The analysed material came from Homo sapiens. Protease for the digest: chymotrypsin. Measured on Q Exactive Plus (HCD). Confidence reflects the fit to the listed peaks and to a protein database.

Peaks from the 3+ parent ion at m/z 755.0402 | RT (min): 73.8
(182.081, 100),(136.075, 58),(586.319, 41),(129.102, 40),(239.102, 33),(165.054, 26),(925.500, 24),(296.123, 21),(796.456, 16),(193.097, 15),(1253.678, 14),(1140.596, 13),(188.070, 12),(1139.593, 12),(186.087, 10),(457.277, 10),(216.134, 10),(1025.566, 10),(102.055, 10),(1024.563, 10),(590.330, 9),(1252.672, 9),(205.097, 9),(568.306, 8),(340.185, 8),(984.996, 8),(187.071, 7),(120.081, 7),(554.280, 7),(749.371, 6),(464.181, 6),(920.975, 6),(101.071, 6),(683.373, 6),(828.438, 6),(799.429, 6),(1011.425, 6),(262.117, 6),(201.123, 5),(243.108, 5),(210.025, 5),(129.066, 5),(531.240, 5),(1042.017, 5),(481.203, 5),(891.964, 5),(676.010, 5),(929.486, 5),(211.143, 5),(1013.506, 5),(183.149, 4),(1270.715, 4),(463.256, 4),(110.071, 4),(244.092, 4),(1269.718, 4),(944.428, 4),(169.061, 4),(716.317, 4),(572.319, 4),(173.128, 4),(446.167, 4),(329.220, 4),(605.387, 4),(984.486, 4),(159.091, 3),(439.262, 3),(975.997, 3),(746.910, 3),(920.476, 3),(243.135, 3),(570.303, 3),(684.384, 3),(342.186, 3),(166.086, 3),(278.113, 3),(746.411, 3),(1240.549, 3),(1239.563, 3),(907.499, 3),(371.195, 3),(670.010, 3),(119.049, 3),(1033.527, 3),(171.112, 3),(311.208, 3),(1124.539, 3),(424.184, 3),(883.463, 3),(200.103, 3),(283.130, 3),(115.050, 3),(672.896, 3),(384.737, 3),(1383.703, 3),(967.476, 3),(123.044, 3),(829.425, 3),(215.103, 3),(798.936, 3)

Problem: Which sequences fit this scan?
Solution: KSLGAEPLEVDLKESGEGQGGY
ID confidence: firm

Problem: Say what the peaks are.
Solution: {"imm Q": 101.071, "imm E": 102.055, "internal GG": 115.050, "internal GA": 129.066, "imm Y": 136.075, "internal GE-H2O": 169.061, "internal LG": 171.112, "internal SL-CO": 173.128, "y1": 182.081, "internal PL-CO": 183.149, "internal GQ": 186.087, "internal GE": 187.071, "internal SL": 201.123, "internal PL": 211.143, "internal VD": 215.103, "b2": 216.134, "y2": 239.102, "internal GQG": 243.108, "internal LE": 243.135, "internal GEG": 244.092, "y3-H2O": 278.113, "y3": 296.123, "b3-H2O": 311.208, "b3": 329.220, "internal EPL": 340.185, "b7++": 342.186, "internal LGAE": 371.195, "y4": 424.184, "b5-H2O": 439.262, "b5": 457.277, "b9++": 463.256, "y5-NH3": 464.181, "y5": 481.203, "internal PLEVD": 554.280, "b6-H2O": 568.306, "b11++": 570.303, "b6": 586.319, "b7": 683.373, "b14-H2O++": 746.411, "b14-NH3++": 746.910, "prec-NH3+++": 749.371, "b8": 796.456, "b15++": 798.936, "b17-NH3++": 883.463, "b17++": 891.964, "b9-H2O": 907.499, "b18++": 920.476, "b18++ M+1": 920.975, "b9": 925.500, "b19-NH3++": 975.997, "b19++": 984.486, "b19++ M+1": 984.996, "y10": 1011.425, "b10": 1024.563, "b10 M+1": 1025.566, "y11": 1124.539, "b11": 1139.593, "b11 M+1": 1140.596, "y12": 1239.563, "b12": 1252.672}